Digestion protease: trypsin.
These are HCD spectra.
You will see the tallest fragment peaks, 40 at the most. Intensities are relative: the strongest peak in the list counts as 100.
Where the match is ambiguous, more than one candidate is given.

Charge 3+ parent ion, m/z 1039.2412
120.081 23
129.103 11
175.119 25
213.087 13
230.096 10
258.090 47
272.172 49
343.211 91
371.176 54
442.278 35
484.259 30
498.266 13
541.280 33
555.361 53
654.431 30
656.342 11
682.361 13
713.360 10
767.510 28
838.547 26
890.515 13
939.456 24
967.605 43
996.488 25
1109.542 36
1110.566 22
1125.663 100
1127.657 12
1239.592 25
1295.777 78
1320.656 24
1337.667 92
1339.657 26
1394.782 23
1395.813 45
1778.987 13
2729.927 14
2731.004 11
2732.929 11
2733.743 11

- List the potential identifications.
  VAAGAQASGPEGIEVPC[Carbamidomethyl]LLGISAEALVLVAPR
Est. probability: 0.90

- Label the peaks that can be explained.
  1125.663 y11; 1337.667 b15; 343.211 y3; 1295.777 y13; 371.176 int. PC[Carbamidomethyl]L; 555.361 y5; 272.172 y2; 258.090 int. PC[Carbamidomethyl]; 967.605 y9; 1109.542 b13; 442.278 y4; 541.280 int. PC[Carbamidomethyl]LLG; 654.431 y6; 484.259 int. PC[Carbamidomethyl]LL; 767.510 y7; 838.547 y8; 996.488 b12; 175.119 y1; 939.456 b11; 1320.656 b15-NH3; 1778.987 y17; 498.266 b6; 656.342 b8; 713.360 b9; 230.096 int. PC[Carbamidomethyl]-CO

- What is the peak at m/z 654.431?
  The peak at m/z 654.431 belongs to y6, i.e. the last 6 residues (VLVAPR), charge 1+.

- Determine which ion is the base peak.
  The ion y11 accounts for m/z 1125.663: the last 11 residues (SAEALVLVAPR), charge 1+.

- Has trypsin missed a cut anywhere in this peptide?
  Count: 0.

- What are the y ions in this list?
  y1, y2, y3, y4, y5, y6, y7, y8, y9, y11, y13 and y17.